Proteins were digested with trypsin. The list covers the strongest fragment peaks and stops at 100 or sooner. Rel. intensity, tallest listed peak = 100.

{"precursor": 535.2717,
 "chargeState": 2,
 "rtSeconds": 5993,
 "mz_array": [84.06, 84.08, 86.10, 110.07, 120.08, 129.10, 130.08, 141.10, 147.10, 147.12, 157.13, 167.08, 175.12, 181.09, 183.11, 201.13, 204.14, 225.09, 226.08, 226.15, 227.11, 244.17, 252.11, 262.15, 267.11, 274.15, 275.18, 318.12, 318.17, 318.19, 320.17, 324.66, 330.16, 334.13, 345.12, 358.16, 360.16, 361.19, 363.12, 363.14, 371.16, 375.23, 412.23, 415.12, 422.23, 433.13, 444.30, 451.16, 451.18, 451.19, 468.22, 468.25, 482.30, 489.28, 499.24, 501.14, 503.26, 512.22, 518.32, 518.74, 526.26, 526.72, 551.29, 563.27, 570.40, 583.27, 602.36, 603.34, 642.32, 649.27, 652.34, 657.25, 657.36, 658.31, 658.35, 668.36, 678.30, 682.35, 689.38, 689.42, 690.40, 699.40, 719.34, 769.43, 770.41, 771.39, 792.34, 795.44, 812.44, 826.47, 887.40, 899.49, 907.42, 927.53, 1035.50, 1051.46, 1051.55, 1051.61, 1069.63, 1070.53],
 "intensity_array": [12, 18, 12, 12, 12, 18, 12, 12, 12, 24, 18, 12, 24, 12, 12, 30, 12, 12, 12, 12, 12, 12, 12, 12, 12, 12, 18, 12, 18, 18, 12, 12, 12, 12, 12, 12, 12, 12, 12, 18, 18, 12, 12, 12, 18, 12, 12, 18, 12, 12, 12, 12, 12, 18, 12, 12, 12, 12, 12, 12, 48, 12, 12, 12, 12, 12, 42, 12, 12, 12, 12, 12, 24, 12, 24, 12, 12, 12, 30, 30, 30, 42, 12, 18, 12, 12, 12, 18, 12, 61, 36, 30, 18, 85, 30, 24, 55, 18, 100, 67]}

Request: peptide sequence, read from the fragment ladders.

The 2+ precursor at m/z 535.2717 corresponds to a neutral mass of 1068.529 Da.

Take water plus a proton (19.018) as the start and read the y series from the C-terminus:
y1 175.12: +156.10 = R
y2 262.15: +87.03 = S
y3 375.23: +113.08 = L/I
y4 489.28: +114.05 = N
y5 602.36: +113.08 = L/I
y6 689.38: +87.02 = S
The whole peptide (MH+) lies 380.16 above the last y ion, matching a gap of unknown composition

That gives {380.16}SLNLSR; these steps do not settle the rest. L stands for leucine or isoleucine, which have the same mass.

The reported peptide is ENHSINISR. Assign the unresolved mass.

- ENH: calculated 380.144, observed 380.16
Its calculated mass is 1068.531 Da, and the precursor gives 1068.529.

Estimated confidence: 0.99
Ions assigned: 826.47 y7 | 526.26 precursor-18(2+) | 602.36 y5 | 689.38 y6 | 175.12 y1 | 363.14 b3-18 | 451.16 b4-17 | 489.28 y4 | 86.10 imm. L/I | 110.07 imm. H | 226.08 b2-18 | 262.15 y2 | 375.23 y3 | 563.27 b5-18 | 678.30 b6-17